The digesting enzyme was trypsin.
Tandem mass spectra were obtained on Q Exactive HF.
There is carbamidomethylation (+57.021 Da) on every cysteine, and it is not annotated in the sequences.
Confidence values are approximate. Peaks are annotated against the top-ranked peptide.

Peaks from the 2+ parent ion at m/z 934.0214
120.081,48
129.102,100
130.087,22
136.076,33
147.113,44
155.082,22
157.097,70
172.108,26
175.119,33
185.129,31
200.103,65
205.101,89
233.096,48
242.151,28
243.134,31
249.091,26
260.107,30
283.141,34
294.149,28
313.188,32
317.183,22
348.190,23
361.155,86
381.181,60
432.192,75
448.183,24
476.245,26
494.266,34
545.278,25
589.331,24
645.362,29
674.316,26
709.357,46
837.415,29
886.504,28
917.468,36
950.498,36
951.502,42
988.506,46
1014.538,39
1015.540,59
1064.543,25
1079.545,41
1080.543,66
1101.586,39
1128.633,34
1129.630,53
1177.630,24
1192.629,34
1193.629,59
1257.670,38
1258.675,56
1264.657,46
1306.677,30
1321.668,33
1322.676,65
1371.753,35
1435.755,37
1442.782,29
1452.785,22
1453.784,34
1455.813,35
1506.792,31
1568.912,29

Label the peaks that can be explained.
| m/z | ion |
|---|---|
| 147.113 | y1 +K |
| 348.190 | y3 +NS |
| 476.245 | y4 +Q |
| 589.331 | y5 +I |
| 917.468 | y8 +NDV |
| 988.506 | y9 +A |
| 1101.586 | y10 +L |
| 1264.657 | y11 +Y |
| 129.102 | y1-18 |
| 130.087 | y1-17 |
| 1506.792 | y13-18 |
| 120.081 | imm F |
| 136.076 | imm Y |

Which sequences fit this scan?
#1 KLTFLYLANDVIQNSK	firm, 99%

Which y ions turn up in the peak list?
y1, y3, y4, y5, y8, y9, y10 and y11.

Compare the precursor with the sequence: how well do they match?
The calculated value is m/z 934.0198, and the resulting error is +1.7 ppm.

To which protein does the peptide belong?
Regulation of nuclear pre-mRNA domain-containing protein 1B (RPRD1B, Q9NQG5), residues 56 to 71; it is shared, with other genes numbering 1.

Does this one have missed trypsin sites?
1: after K1.